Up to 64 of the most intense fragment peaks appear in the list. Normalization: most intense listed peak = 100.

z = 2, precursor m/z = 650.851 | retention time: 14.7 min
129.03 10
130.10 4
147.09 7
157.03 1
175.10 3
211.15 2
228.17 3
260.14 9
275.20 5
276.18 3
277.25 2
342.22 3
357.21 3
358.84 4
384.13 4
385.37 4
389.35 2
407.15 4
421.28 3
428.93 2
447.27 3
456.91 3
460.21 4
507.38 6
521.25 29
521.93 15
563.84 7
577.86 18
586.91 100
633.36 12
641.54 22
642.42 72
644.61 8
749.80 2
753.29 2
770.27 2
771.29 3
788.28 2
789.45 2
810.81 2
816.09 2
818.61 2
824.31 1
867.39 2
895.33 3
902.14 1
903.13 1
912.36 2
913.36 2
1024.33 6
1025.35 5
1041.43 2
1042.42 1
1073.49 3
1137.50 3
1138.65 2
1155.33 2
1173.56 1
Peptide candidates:
#1 ARREQEAAELK, 99%
Molecular formula: C53H93N19O19
Theoretical neutral mass: 1299.6895 Da
Bonds covered: 7 of 10
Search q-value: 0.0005
Stretches of unproven order: A1-R2, Q5-A7
Fragment ions: y1 = 147.09, y2 = 260.14, y3 = 389.35, y4 = 460.21, y7 = 788.28, y9 = 1073.49, b2 = 228.17, b3 = 384.13, b8 = 912.36, b9 = 1041.43, b9++ = 521.25, b10++ = 577.86, y1-H2O = 129.03, y7-NH3 = 771.29, b2-NH3 = 211.15, b6-NH3 = 753.29, b8-NH3 = 895.33, b10-NH3 = 1137.50, b8 iso1 = 913.36, b9 iso1 = 1042.42, b10-NH3 iso1 = 1138.65

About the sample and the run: Digestion of the proteins employed trypsin. Spectra were recorded on Orbitrap Fusion using HCD fragmentation. Low-resolution MS/MS; allow 0.5 m/z on fragment masses.